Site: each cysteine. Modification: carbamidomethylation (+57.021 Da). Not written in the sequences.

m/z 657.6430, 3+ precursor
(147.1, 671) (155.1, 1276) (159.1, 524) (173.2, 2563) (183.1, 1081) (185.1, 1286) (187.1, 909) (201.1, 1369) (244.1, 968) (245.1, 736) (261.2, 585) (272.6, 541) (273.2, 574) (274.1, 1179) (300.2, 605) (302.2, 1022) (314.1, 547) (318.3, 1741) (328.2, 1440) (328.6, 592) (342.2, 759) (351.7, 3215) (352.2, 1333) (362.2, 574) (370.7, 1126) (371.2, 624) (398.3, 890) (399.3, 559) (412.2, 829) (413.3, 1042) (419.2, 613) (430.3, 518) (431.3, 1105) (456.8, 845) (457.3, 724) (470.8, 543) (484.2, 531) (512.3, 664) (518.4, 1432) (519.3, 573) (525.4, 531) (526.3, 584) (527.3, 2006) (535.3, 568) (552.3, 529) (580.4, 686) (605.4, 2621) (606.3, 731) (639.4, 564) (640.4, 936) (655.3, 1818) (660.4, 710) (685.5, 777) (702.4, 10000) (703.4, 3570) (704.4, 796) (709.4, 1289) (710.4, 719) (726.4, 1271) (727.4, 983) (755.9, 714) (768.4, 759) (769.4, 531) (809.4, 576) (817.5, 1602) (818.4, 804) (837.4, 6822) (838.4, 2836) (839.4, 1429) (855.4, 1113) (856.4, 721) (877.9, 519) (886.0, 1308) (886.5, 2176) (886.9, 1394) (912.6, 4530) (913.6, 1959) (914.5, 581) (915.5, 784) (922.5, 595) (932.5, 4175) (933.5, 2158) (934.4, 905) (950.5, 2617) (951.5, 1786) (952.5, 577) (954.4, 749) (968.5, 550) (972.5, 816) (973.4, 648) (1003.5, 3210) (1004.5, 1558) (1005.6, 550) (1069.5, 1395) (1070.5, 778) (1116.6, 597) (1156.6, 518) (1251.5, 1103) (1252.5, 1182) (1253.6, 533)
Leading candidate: EAPYHEQIADDPSSLGNK
Posterior probability: 99%
Alternatives: none found
Precursor error: +2.7 ppm
Share of listed intensity explained: 56%
Backbone bonds with an ion: 14 of 17
Organism: Nitrosopumilus maritimus
Residues the ladder does not order: E1-A2, H5-Q7
Interpreted peaks:
m/z 147.1: y1
m/z 173.2: a2
m/z 183.1: b2-H2O
m/z 201.1: b2
m/z 261.2: y2
m/z 318.3: y3
m/z 351.7: y7++
m/z 413.3: y4-H2O
m/z 431.3: y4
m/z 518.4: y5
m/z 519.3: y5 M+1
m/z 580.4: b5-H2O
m/z 605.4: y6
m/z 606.3: y6 M+1
m/z 685.5: y7-NH3
m/z 702.4: y7
m/z 703.4: y7 M+1
m/z 709.4: b6-H2O
m/z 710.4: b6-H2O M+1
m/z 755.9: y14++
m/z 817.5: y8
m/z 818.4: y8 M+1
m/z 837.4: y15++
m/z 855.4: b7
m/z 856.4: b7 M+1
m/z 886.0: y16++
m/z 912.6: y17-H2O++ or b17++
m/z 915.5: y9-NH3
m/z 932.5: y9
m/z 933.5: y9 M+1
m/z 950.5: b8-H2O
m/z 968.5: b8
m/z 1003.5: y10
m/z 1004.5: y10 M+1
m/z 1116.6: y11
m/z 1251.5: b11-H2O
m/z 1252.5: b11-NH3
m/z 1253.6: b11-NH3 M+1

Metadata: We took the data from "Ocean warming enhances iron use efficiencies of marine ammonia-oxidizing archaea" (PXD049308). Sample source (organism): Nitrosopumilus maritimus SCM1. Recorded for this sample: strain: SCM1; material: whole cells; medium: trace metal clean medium with 1 mM ammonia. Digestion was done with trypsin. MS instrument: Orbitrap Fusion. Fragment tolerance: 0.5 m/z.